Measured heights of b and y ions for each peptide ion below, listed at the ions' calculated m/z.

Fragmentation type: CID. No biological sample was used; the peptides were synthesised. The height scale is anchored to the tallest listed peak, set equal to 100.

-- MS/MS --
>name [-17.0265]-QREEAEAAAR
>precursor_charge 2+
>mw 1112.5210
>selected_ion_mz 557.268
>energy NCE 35
# M/Z	RA (%)	Annotation
175.12	19	y1
246.16	12	y2
259.14	9	y5²⁺
268.14	33	b2
299.14	4	b5²⁺
317.19	17	y3
363.66	2	b6²⁺
388.23	100	y4
397.18	11	b3
399.17	3	b7²⁺
423.70	2	y8²⁺
434.69	2	b8²⁺
470.21	4	b9²⁺
501.75	2	y9²⁺
517.27	39	y5
526.23	61	b4
588.31	72	y6
597.26	13	b5
717.35	37	y7
726.31	80	b6
797.34	29	b7
846.40	51	y8
868.38	57	b8
939.42	48	b9

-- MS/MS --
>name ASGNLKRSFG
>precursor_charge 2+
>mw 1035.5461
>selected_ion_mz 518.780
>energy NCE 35
# M/Z	RA (%)	Annotation
159.08	3	b2
216.10	3	b3
223.11	4	y2
310.14	3	y3
330.14	9	b4
354.21	7	y6²⁺
364.21	4	b7²⁺
407.73	10	b8²⁺
411.24	21	y7²⁺
439.75	97	y8²⁺
443.22	13	b5
466.24	51	y4
481.26	31	b9²⁺
483.26	100	y9²⁺
571.32	3	b6
594.34	60	y5
707.42	27	y6
727.42	10	b7
814.45	1	b8
821.46	9	y7
878.48	14	y8

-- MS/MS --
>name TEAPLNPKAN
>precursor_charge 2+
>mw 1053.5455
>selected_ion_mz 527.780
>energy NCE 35
# M/Z	RA (%)	Annotation
204.10	3	y2
231.10	57	b2
302.13	43	b3
332.19	3	y3
377.22	19	y7²⁺
399.19	3	b4
412.73	88	y8²⁺
426.23	1	b8²⁺
429.25	36	y4
461.75	6	b9²⁺
477.26	3	y9²⁺
512.27	8	b5
543.29	11	y5
626.31	21	b6
656.37	3	y6
723.37	1	b7
753.43	100	y7
824.46	57	y8
851.46	3	b8
922.50	5	b9

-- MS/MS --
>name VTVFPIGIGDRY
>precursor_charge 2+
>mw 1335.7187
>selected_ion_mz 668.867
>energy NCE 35
# M/Z	RA (%)	Annotation
201.12	2	b2
300.19	4	b3
338.18	2	y2
445.74	17	y8²⁺
447.26	14	b4
453.21	2	y3
510.23	23	y4
519.27	24	y9²⁺
544.31	2	b5
568.81	12	y10²⁺
578.33	8	b11²⁺
619.33	3	y11²⁺
623.31	5	y5
657.40	7	b6
680.34	17	y6
714.42	3	b7
793.42	5	y7
827.50	9	b8
884.52	1	b9
890.47	100	y8
1037.54	26	y9
1136.61	10	y10

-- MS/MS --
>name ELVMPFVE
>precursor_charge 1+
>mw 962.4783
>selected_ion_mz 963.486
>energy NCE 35
# M/Z	RA (%)	Annotation
473.24	7	b4
491.25	100	y4
570.30	2	b5
622.29	42	y5
717.36	16	b6
721.36	6	y6
816.43	93	b7
834.44	1	y7

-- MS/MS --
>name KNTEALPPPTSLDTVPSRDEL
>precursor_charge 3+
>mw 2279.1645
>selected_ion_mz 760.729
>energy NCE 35
# M/Z	RA (%)	Annotation
358.68	4	y6²⁺
426.23	1	b8²⁺
516.25	1	y9²⁺
544.27	4	b5
572.80	2	y10²⁺
616.31	6	y11²⁺
619.30	3	y5
625.34	4	b12²⁺
657.36	61	b6
682.86	2	b13²⁺
716.36	100	y6
733.38	17	b14²⁺
754.41	3	b7
782.91	59	b15²⁺
812.41	40	y15²⁺
815.43	8	y7
831.44	3	b16²⁺
868.96	1	y16²⁺
916.47	2	y8
953.01	5	b18²⁺
969.00	1	y18²⁺
1010.52	3	b19²⁺
1031.50	2	y9
1049.56	1	b10
1075.04	22	b20²⁺
1076.54	7	y20²⁺
1136.59	1	b11
1364.71	1	b13

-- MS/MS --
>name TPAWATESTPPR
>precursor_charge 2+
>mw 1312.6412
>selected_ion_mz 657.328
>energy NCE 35
# M/Z	RA (%)	Annotation
199.11	4	b2
270.14	14	b3
272.17	4	y2
369.22	71	y3
429.72	3	y8²⁺
456.22	25	b4
470.27	19	y4
522.76	2	y9²⁺
527.26	19	b5
557.30	25	y5
558.28	11	y10²⁺
606.80	26	y11²⁺
628.31	6	b6
686.35	21	y6
757.35	9	b7
787.39	60	y7
844.38	6	b8
858.43	100	y8
945.43	15	b9
1042.48	1	b10
1044.51	37	y9
1115.55	18	y10
1139.54	1	b11

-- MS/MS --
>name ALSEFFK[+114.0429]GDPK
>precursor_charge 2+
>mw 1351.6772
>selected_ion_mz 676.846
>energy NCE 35
# M/Z	RA (%)	Annotation
244.17	61	y2
272.16	3	b3
359.19	4	y3
401.20	3	b4
416.21	21	y4
469.24	1	b7²⁺
476.75	7	y7²⁺
541.27	4	y8²⁺
548.27	5	b5
555.27	1	b9²⁺
584.79	57	y9²⁺
603.79	2	b10²⁺
641.33	7	y10²⁺
658.35	26	y5
695.34	3	b6
805.42	31	y6
937.48	27	b7
952.49	28	y7
994.50	9	b8
1081.53	8	y8
1109.53	100	b9
1168.56	19	y9
1206.58	3	b10

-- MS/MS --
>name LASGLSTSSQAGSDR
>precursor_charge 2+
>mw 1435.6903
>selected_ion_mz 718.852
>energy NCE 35
# M/Z	RA (%)	Annotation
272.16	3	b3
290.15	4	y2
329.18	6	b4
377.18	7	y3
434.20	29	y4
442.27	26	b5
498.22	3	y10²⁺
505.24	31	y5
529.30	8	b6
554.77	2	y11²⁺
583.28	4	y12²⁺
626.79	53	y13²⁺
630.35	7	b7
633.30	14	y6
662.31	5	y14²⁺
804.41	4	b9
807.36	47	y8
908.41	51	y9
932.47	11	b10
995.44	100	y10
1003.51	13	b11
1060.53	5	b12
1108.52	8	y11
1147.56	2	b13
1165.54	10	y12
1252.58	6	y13
1262.59	3	b14

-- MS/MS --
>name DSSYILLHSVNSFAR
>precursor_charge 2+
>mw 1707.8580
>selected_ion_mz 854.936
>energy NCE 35
# M/Z	RA (%)	Annotation
390.70	2	y7²⁺
393.22	2	y3
453.16	3	b4
459.23	7	y8²⁺
480.26	5	y4
515.78	1	y9²⁺
566.25	10	b5
572.32	6	y10²⁺
594.30	13	y5
628.86	8	y11²⁺
679.33	13	b6
693.37	15	y6
710.39	4	y12²⁺
753.91	7	y13²⁺
780.40	53	y7
792.41	10	b7
797.42	26	y14²⁺
917.46	100	y8
929.47	20	b8
1016.50	9	b9
1030.54	45	y9
1115.57	3	b10
1143.63	37	y10
1229.62	4	b11
1256.71	7	y11
1316.65	1	b12
1534.75	3	b14

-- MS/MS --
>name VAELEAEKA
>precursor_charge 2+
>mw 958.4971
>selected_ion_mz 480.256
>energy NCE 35
# M/Z	RA (%)	Annotation
171.11	36	b2
218.15	15	y2
300.16	25	b3
347.19	9	y3
395.20	9	y7²⁺
413.24	22	b4
418.23	30	y4
430.72	7	y8²⁺
435.73	46	b8²⁺
542.28	24	b5
547.27	43	y5
613.32	11	b6
660.36	55	y6
742.36	48	b7
789.40	100	y7
860.44	21	y8
870.46	7	b8

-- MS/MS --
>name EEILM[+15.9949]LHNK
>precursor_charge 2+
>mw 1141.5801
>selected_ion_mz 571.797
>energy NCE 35
# M/Z	RA (%)	Annotation
259.09	27	b2
261.16	54	y2
372.18	20	b3
386.21	24	y6²⁺
398.21	41	y3
442.75	85	y7²⁺
485.26	10	b4
498.74	10	b8²⁺
507.28	20	y8²⁺
511.30	61	y4
632.30	10	b5
658.33	78	y5
745.38	10	b6
771.42	100	y6
882.44	39	b7
884.50	56	y7
996.48	17	b8

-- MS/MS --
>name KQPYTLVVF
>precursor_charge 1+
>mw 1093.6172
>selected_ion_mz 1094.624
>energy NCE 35
# M/Z	RA (%)	Annotation
477.31	1	y4
517.28	3	b4
618.32	3	b5
731.41	15	b6
830.48	60	b7
838.47	21	y7
929.55	100	b8
966.53	3	y8

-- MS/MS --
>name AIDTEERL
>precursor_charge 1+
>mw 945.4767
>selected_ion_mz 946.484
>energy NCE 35
# M/Z	RA (%)	Annotation
288.20	6	y2
417.25	25	y3
530.25	2	b5
546.29	3	y4
647.34	100	y5
659.29	2	b6
762.36	5	y6
815.39	19	b7